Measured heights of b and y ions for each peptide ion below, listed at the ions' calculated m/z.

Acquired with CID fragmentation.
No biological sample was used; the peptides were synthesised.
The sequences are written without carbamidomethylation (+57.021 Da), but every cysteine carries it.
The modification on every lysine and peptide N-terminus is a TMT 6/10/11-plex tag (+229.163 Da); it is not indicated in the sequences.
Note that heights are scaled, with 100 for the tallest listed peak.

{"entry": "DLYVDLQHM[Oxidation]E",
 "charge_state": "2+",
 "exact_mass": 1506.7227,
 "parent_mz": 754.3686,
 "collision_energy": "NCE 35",
 "peak_list": {"295.096": [9, "y2+"],"345.197": [9, "b1+"],"432.155": [33, "y3+"],"458.281": [6, "b2+"],"560.213": [3, "y4+"],"607.324": [100, "b8++"],"621.345": [14, "b3+"],"673.297": [34, "y5+"],"680.842": [65, "b9++"],"720.413": [19, "b4+"],"788.324": [8, "y6+"],"835.440": [91, "b5+"],"887.393": [4, "y7+"],"948.524": [28, "b6+"],"1050.456": [4, "y8+"],"1076.583": [100, "b7+"],"1163.540": [4, "y9+"],"1213.641": [12, "b8+"]}}

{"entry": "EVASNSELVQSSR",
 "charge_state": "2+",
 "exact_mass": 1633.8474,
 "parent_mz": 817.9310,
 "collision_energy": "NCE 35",
 "peak_list": {"262.151": [3, "y2+"],"349.183": [7, "y3+"],"359.213": [74, "b1+"],"458.281": [69, "b2+"],"477.242": [16, "y4+"],"529.318": [52, "b3+"],"576.310": [18, "y5+"],"589.294": [2, "y11++"],"616.350": [21, "b4+"],"689.394": [66, "y6+"],"730.393": [25, "b5+"],"905.469": [25, "y8+"],"946.468": [67, "b7+"],"1019.512": [27, "y9+"],"1059.552": [54, "b8+"],"1106.544": [68, "y10+"],"1158.620": [46, "b9+"],"1177.581": [100, "y11+"],"1276.649": [80, "y12+"],"1286.679": [19, "b10+"],"1373.711": [5, "b11+"],"1460.743": [8, "b12+"]}}

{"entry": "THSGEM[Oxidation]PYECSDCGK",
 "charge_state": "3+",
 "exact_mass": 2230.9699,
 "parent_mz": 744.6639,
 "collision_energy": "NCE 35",
 "peak_list": {"217.152": [2, "y2++"],"297.168": [5, "y3++"],"331.218": [5, "b1+"],"354.681": [2, "y4++"],"371.190": [5, "b5++"],"376.276": [14, "y1+"],"433.297": [36, "y2+"],"444.708": [38, "b6++"],"468.277": [14, "b2+"],"478.212": [12, "y6++"],"493.234": [12, "b7++"],"542.734": [10, "y7++"],"555.309": [17, "b3+"],"574.766": [26, "b8++"],"593.328": [55, "y3+"],"612.330": [14, "b4+"],"624.265": [5, "y8++"],"639.287": [83, "b9++"],"672.792": [100, "y9++"],"708.355": [71, "y4+"],"719.302": [31, "b10++"],"762.818": [7, "b11++"],"795.387": [36, "y5+"],"810.831": [2, "y11++"],"820.332": [48, "b12++"],"839.341": [5, "y12++"],"882.857": [10, "y13++"],"888.408": [67, "b6+"],"900.347": [19, "b13++"],"928.858": [7, "b14++"],"955.417": [57, "y6+"],"985.461": [5, "b7+"],"1084.460": [29, "y7+"],"1148.524": [5, "b8+"],"1247.523": [5, "y8+"],"1277.567": [10, "b9+"],"1344.576": [10, "y9+"]}}

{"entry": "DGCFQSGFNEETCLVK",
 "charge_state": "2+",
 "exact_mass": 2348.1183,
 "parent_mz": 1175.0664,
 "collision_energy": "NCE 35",
 "peak_list": {"345.197": [10, "b1+"],"376.276": [100, "y1+"],"402.219": [4, "b2+"],"475.344": [62, "y2+"],"562.249": [21, "b3+"],"588.428": [54, "y3+"],"709.318": [22, "b4+"],"748.459": [22, "y4+"],"837.376": [64, "b5+"],"849.507": [49, "y5+"],"924.408": [30, "b6+"],"978.549": [35, "y6+"],"981.430": [22, "b7+"],"1002.971": [1, "y15++"],"1107.592": [27, "y7+"],"1128.498": [54, "b8+"],"1221.635": [31, "y8+"],"1242.541": [29, "b9+"],"1368.703": [16, "y9+"],"1371.584": [32, "b10+"],"1425.724": [40, "y10+"],"1500.626": [40, "b11+"],"1512.757": [58, "y11+"],"1601.674": [13, "b12+"],"1640.815": [13, "y12+"],"1761.705": [7, "b13+"],"1787.884": [9, "y13+"],"1874.789": [19, "b14+"],"1947.914": [2, "y14+"],"1973.857": [34, "b15+"]}}

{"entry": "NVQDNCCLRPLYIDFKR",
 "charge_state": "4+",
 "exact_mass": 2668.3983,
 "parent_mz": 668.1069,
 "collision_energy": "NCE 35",
 "peak_list": {"340.226": [8, "y3++"],"344.213": [12, "b1+"],"443.282": [14, "b2+"],"570.662": [4, "y11+++"],"571.340": [20, "b3+"],"624.006": [4, "y12+++"],"640.882": [31, "y8++"],"686.367": [82, "b4+"],"695.332": [16, "b9++"],"700.362": [4, "y14+++"],"743.858": [16, "b10++"],"794.472": [4, "y4+"],"800.410": [22, "b5+"],"855.490": [2, "y11++"],"881.932": [14, "b12++"],"938.474": [8, "b13++"],"960.441": [6, "b6+"],"992.527": [4, "y13++"],"995.987": [100, "b14++"],"1114.069": [2, "y15++"],"1163.604": [2, "y16++"]}}

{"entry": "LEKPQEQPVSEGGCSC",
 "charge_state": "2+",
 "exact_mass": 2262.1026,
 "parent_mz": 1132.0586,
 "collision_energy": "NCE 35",
 "peak_list": {"343.254": [6, "b1+"],"426.111": [1, "y3+"],"472.297": [9, "b2+"],"483.133": [3, "y4+"],"540.154": [11, "y5+"],"669.197": [10, "y6+"],"704.914": [13, "b8++"],"754.448": [31, "b9++"],"756.229": [31, "y7+"],"797.964": [21, "b10++"],"829.555": [66, "b3+"],"855.297": [3, "y8+"],"862.485": [58, "b11++"],"890.996": [21, "b12++"],"896.414": [3, "y14++"],"919.507": [8, "b13++"],"926.608": [1, "b4+"],"952.350": [63, "y9+"],"960.935": [1, "y15++"],"999.522": [32, "b14++"],"1043.038": [30, "b15++"],"1054.666": [19, "b5+"],"1080.408": [5, "y10+"],"1183.709": [39, "b6+"],"1311.767": [100, "b7+"],"1408.820": [3, "b8+"],"1434.562": [21, "y13+"],"1507.888": [44, "b9+"],"1594.921": [5, "b10+"],"1723.963": [5, "b11+"],"1791.820": [5, "y14+"],"1838.006": [1, "b13+"],"1920.863": [2, "y15+"]}}

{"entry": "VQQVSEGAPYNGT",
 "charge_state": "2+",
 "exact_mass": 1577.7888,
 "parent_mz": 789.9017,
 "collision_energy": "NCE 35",
 "peak_list": {"457.297": [1, "b2+"],"551.246": [55, "y5+"],"585.356": [1, "b3+"],"622.283": [2, "y6+"],"679.305": [6, "y7+"],"684.424": [12, "b4+"],"771.456": [15, "b5+"],"808.347": [3, "y8+"],"895.379": [7, "y9+"],"900.499": [9, "b6+"],"957.520": [3, "b7+"],"1028.557": [100, "b8+"],"1288.673": [5, "b10+"]}}

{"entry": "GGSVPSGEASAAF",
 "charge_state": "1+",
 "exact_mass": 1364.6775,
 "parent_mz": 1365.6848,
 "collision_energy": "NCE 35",
 "peak_list": {"431.245": [20, "b3+"],"530.314": [51, "b4+"],"627.366": [2, "b5+"],"714.398": [12, "b6+"],"771.420": [8, "b7+"],"836.378": [31, "y9+"],"900.462": [58, "b8+"],"935.447": [3, "y10+"],"971.500": [35, "b9+"],"1058.532": [49, "b10+"],"1129.569": [74, "b11+"],"1200.606": [100, "b12+"]}}

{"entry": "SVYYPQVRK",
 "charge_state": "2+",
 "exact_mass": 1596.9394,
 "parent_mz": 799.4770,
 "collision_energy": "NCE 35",
 "peak_list": {"317.202": [25, "b1+"],"376.276": [52, "y1+"],"380.256": [2, "y4++"],"416.271": [85, "b2+"],"428.782": [6, "y5++"],"510.314": [6, "y6++"],"532.377": [6, "y2+"],"579.334": [100, "b3+"],"591.845": [8, "y7++"],"611.843": [26, "b8++"],"631.445": [5, "y3+"],"641.379": [9, "y8++"],"742.397": [69, "b4+"],"759.504": [10, "y4+"],"839.450": [25, "b5+"],"856.557": [92, "y5+"],"967.509": [11, "b6+"],"1019.620": [48, "y6+"],"1066.577": [8, "b7+"],"1182.683": [59, "y7+"],"1222.678": [26, "b8+"],"1281.752": [24, "y8+"]}}

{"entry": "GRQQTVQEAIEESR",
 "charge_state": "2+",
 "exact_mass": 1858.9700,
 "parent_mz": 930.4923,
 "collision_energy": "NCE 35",
 "peak_list": {"262.151": [7, "y2+"],"391.194": [13, "y3+"],"443.293": [6, "b2+"],"514.296": [3, "b7++"],"520.236": [4, "y4+"],"530.767": [2, "y9++"],"571.351": [2, "b3+"],"578.817": [10, "b8++"],"614.336": [17, "b9++"],"633.320": [4, "y5+"],"670.878": [8, "b10++"],"699.410": [5, "b4+"],"704.357": [36, "y6+"],"735.399": [23, "b11++"],"787.400": [8, "y13++"],"799.920": [19, "b12++"],"800.458": [13, "b5+"],"833.400": [6, "y7+"],"843.436": [22, "b13++"],"899.526": [100, "b6+"],"961.458": [7, "y8+"],"1027.585": [6, "b7+"],"1060.527": [7, "y9+"],"1156.627": [36, "b8+"],"1161.575": [8, "y10+"],"1227.664": [7, "b9+"],"1289.633": [6, "y11+"],"1340.748": [9, "b10+"],"1417.692": [10, "y12+"],"1469.791": [32, "b11+"],"1598.834": [44, "b12+"],"1685.866": [11, "b13+"]}}